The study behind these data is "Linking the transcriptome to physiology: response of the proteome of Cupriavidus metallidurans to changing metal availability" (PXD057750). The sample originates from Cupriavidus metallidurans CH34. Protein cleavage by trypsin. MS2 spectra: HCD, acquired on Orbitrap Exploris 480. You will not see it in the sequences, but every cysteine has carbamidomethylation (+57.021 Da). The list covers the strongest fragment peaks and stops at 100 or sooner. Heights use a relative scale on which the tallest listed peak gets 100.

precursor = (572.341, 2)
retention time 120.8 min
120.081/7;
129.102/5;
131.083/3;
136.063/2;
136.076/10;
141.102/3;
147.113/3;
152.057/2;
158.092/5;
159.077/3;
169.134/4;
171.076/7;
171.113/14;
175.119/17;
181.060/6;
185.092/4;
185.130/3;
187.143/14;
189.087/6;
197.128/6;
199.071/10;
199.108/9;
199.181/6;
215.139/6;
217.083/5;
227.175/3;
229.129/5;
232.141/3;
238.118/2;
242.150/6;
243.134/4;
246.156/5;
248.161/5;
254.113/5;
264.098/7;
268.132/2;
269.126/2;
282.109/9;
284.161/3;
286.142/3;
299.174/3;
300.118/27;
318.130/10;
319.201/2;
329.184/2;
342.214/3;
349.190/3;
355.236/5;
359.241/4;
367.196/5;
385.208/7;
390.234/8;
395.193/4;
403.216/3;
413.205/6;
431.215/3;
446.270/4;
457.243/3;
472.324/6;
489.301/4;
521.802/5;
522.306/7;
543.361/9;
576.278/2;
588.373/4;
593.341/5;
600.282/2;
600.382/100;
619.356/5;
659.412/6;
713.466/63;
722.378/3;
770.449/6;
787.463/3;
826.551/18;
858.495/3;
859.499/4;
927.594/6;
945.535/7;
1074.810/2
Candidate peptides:
1) ESTLLGALLAR	99%
Chemical formula: C50H90N14O16
Theoretical neutral mass: 1142.6659 Da
Matched intensity: 63%
Bonds covered: 9 of 10
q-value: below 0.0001
Measured neutral mass: 1142.667 Da
Order not shown by the fragments: E1-S2
Fragment matches: 600.382: y6 | 713.466: y7 | 300.118: b3-H2O | 826.551: y8 | 175.119: y1 | 187.143: int(TL-CO) | 171.113: int(LG) | 318.130: b3 | 199.071: b2-H2O | 543.361: y5 | 242.150: int(LGA) | 215.139: int(TL) | 413.205: b4-H2O | 927.594: y9 | 199.181: int(LL-CO) | 472.324: y4 | 189.087: a2 | 197.128: int(TL-H2O) | 158.092: y1-NH3 | 217.083: b2 | 355.236: int(LLGA) | 229.129: y2-NH3 | 246.156: y2 | 359.241: y3 | 342.214: y3-NH3 | 227.175: int(LL) | 431.215: b4 | 403.216: a4 | 185.130: int(AL)